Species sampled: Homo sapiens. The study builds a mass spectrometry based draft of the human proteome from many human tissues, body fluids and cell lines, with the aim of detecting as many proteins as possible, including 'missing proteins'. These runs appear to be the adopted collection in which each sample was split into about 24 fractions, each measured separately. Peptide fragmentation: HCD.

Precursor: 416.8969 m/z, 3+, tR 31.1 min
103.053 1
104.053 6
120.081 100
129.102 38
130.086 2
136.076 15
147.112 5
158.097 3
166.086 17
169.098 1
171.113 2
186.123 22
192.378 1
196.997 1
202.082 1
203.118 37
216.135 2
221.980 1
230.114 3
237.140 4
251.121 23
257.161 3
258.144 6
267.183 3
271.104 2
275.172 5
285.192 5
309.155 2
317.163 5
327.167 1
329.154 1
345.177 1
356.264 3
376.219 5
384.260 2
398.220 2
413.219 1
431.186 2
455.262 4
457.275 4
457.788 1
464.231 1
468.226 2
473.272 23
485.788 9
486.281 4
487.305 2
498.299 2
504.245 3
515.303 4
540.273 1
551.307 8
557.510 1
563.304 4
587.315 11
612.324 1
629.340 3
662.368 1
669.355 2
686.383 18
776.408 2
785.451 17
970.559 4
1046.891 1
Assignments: 104.053 = imm M, 120.081 = imm F, 129.102 = y(1)-H2O+, 130.086 = y(1)-NH3+, 147.112 = y(1)+, 186.123 = int GK, 230.114 = int TQ, 237.140 = y(4)++, 251.121 = a(2)+, 257.161 = y(2)-H2O+, 258.144 = y(2)-NH3+, 275.172 = y(2)+, 285.192 = int GKV, 309.155 = int PTQ-H2O, 317.163 = int MGK, 327.167 = int PTQ, 376.219 = y(3)+, 384.260 = int GKVV, 455.262 = y(4)-H2O+, 457.275 = y(8)++, 464.231 = b(4)+, 473.272 = y(4)+, 485.788 = y(9)++, 551.307 = y(10)++, 563.304 = b(5)+, 587.315 = y(5)+, 662.368 = b(6)+, 669.355 = y(6)-NH3+, 686.383 = y(6)+, 776.408 = b(7)+, 785.451 = y(7)+, 970.559 = y(9)+
Putative peptide: FMGKVVNPTQK
Certainty: 0.99
Modified residues: none; Explained intensity: 73%; Cleavages seen: 10 of 10; Protein: Alpha-1-antitrypsin (SERPINA1, P01009); Precursor neutral mass: 1247.669 Da